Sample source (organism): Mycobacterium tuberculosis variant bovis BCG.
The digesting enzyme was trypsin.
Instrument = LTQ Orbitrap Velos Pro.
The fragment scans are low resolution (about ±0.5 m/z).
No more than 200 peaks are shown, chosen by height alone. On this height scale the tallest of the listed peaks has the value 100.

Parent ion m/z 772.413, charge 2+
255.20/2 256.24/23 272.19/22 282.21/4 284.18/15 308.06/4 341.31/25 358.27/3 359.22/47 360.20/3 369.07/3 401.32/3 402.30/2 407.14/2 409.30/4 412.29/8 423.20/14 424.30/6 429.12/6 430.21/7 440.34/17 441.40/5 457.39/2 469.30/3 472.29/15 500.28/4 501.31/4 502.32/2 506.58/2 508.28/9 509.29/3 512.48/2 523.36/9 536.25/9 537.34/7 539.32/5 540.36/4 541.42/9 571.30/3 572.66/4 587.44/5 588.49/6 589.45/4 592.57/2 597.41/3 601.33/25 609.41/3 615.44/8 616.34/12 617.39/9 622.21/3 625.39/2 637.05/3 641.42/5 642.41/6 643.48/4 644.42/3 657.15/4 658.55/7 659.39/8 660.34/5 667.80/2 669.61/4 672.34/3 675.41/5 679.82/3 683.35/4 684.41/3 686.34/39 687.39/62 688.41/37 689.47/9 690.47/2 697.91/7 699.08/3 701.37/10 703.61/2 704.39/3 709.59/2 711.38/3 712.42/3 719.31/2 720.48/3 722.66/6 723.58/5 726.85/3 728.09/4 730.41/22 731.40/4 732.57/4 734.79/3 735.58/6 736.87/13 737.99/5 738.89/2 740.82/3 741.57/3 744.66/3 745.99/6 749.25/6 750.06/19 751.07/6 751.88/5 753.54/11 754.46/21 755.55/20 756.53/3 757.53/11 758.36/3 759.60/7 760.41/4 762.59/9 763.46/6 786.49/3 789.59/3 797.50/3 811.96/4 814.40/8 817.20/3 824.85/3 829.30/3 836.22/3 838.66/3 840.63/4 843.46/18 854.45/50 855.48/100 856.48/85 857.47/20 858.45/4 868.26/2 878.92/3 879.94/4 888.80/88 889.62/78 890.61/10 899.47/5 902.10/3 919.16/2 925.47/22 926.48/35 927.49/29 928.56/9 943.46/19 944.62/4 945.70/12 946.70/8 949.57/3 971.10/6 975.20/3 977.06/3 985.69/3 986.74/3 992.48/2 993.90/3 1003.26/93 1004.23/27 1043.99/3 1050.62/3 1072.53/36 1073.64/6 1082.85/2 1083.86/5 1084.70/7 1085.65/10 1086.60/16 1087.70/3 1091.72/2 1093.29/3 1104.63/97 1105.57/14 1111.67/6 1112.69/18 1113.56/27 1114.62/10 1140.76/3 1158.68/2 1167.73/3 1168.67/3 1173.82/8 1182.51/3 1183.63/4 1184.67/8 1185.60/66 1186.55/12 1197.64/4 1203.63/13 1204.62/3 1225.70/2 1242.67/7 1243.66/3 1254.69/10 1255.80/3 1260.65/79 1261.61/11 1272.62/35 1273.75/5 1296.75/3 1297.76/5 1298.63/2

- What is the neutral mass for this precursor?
  Computed: 1542.811 Da. Method: (m/z − 1.00728) × 2.

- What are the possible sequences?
  (cam)-LLGVTC(cam)LEELSPR [90%]

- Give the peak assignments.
  255.20 [y2-NH3]; 256.24 [a2]; 272.19 [y2]; 284.18 [b2]; 341.31 [b3]; 359.22 [y3]; 360.20 [y3 isotope]; 412.29 [a4]; 440.34 [b4]; 441.40 [b4 isotope]; 472.29 [y4]; 523.36 [b5-H2O]; 541.42 [b5]; 601.33 [y5]; 683.35 [b6-H2O]; 687.39 [y12^2+]; 701.37 [b6]; 730.41 [y6]; 731.40 [y6 isotope]; 814.40 [b7]; 843.46 [y7]; 925.47 [b8-H2O]; 943.46 [b8]; 944.62 [b8 isotope]; 1072.53 [b9]; 1073.64 [b9 isotope]; 1104.63 [y9]; 1105.57 [y9 isotope]; 1185.60 [b10]; 1203.63 [y10]; 1204.62 [y10 isotope]; 1242.67 [y11-H2O]; 1254.69 [b11-H2O]; 1255.80 [b11-H2O isotope]; 1260.65 [y11]; 1261.61 [y11 isotope]; 1272.62 [b11]; 1273.75 [b11 isotope]

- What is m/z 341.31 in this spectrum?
  The ion at m/z 341.31 is b3, corresponding to the first 3 residues (LLG), charge 1+.

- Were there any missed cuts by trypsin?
  There are none.